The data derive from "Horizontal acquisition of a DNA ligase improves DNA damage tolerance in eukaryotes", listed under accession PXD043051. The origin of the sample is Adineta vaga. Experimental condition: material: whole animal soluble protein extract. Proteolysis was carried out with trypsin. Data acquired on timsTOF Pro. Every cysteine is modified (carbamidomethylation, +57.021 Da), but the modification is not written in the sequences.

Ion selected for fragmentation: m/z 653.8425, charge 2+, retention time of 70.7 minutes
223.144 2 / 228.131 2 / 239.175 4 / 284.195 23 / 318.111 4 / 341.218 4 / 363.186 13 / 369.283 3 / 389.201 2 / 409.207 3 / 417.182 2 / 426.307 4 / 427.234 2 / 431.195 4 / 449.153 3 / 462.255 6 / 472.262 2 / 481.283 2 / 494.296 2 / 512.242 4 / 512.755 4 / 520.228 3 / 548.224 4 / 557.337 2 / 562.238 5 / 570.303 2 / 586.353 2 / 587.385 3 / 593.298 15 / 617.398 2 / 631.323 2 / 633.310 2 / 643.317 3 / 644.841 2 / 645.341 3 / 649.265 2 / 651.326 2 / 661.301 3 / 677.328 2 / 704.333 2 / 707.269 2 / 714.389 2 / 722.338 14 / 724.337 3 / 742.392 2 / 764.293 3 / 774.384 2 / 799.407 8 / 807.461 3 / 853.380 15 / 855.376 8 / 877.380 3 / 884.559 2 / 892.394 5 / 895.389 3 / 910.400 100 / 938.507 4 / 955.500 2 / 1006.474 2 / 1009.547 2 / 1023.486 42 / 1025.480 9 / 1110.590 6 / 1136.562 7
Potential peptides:
- GLLIGMEMVTDK, confident, 99%
Elemental formula: C56H99N13O18S2; Calculated mass: 1305.6672 Da; Precursor mass error: +2.4 ppm; Matched intensity: 65%; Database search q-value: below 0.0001; Observed mass: 1305.670 Da; Stretches of unproven order: G1-L2, T10-K12
Peak assignments:
  284.195 b3+
  318.111 int GME
  363.186 y3+
  431.195 int IGME
  449.153 int GMEM
  462.255 y4+
  512.242 y9++
  593.298 y5+
  644.841 prec-H2O++
  704.333 y6-H2O+
  714.389 b7+
  722.338 y6+
  853.380 y7+
  892.394 y8-H2O+
  910.400 y8+
  1006.474 y9-NH3+
  1023.486 y9+
  1136.562 y10+